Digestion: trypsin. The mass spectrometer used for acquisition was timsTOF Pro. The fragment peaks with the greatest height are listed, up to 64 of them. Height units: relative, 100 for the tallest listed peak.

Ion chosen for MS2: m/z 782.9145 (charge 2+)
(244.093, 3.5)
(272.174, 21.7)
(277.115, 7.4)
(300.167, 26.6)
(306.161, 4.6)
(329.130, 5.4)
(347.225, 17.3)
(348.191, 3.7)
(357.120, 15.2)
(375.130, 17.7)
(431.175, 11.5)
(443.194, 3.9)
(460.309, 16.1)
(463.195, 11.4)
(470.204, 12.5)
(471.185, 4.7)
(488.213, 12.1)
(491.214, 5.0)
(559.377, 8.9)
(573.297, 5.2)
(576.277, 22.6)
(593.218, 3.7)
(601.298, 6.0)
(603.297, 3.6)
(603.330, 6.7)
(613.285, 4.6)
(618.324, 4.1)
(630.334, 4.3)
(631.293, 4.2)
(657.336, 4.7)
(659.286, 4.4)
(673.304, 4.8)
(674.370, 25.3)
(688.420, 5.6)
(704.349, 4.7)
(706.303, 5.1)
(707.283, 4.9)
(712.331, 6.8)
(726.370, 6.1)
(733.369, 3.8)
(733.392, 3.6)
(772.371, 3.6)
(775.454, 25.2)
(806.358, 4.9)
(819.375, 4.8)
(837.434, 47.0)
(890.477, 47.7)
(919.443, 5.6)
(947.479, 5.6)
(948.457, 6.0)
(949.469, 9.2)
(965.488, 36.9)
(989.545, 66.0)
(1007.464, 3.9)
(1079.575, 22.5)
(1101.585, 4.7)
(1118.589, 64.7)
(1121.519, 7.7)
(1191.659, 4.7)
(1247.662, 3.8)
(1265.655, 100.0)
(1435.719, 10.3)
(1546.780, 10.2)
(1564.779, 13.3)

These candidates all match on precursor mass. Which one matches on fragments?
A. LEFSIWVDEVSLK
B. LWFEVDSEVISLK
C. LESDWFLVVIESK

Answer: B
b and y ions with a match: 2 for A, 12 for B and 1 for C.

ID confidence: confident, 99%
Peaks accounted for: 272.174: a2, 277.115: internal-FE, 300.167: b2, 347.225: y3, 431.175: internal-EVDS, 460.309: y4, 463.195: internal-WFE, 491.214: internal-FEVD, 559.377: y5, 576.277: b4, 657.336: b5-H2O, 688.420: y6, 726.370: y12^2, 775.454: y7, 890.477: y8, 989.545: y9, 1118.589: y10, 1265.655: y11